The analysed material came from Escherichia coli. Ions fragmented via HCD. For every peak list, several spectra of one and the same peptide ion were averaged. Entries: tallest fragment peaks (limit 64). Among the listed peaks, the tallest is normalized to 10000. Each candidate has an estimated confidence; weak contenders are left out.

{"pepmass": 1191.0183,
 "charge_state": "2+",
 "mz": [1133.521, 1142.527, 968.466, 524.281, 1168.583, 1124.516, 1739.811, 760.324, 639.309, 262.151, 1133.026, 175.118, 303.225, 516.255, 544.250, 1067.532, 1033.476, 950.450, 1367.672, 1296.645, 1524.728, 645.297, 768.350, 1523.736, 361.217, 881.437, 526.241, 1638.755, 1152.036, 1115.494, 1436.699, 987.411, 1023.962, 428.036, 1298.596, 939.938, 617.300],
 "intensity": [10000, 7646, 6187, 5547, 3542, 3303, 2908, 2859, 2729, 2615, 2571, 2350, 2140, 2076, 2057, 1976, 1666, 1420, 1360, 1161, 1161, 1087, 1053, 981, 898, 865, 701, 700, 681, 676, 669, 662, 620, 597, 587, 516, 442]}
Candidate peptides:
#1 FASTHTDSS(ph)AQTVSLEDYVSR	medium
#2 FASTHTDS(ph)SAQTVSLEDYVSR	very low
Localization is not certain.
Protein match: Chaperone protein HtpG (htpG, P0A6Z3)
Protein positions: 402-422
Taxon: Escherichia coli
Fragment annotation for the leading candidate: {"175.118": "y(1)", "262.151": "y(2)", "361.217": "y(3)", "516.255": "a(5)", "524.281": "y(4)", "526.241": "b(5)-H2O", "544.250": "b(5)", "617.300": "a(6)", "639.309": "y(5)", "645.297": "b(6)", "760.324": "b(7)", "768.350": "y(6)", "881.437": "y(7)", "950.450": "y(8)-H2O", "968.466": "y(8)", "987.411": "b(10)-H3PO4", "1067.532": "y(9)", "1168.583": "y(10)", "1296.645": "y(11)", "1367.672": "y(12)", "1436.699": "y(13)-H3PO4", "1523.736": "y(14)-H3PO4", "1524.728": "y(14)-H3PO4 isotope", "1638.755": "y(15)-H3PO4", "1739.811": "y(16)-H3PO4"}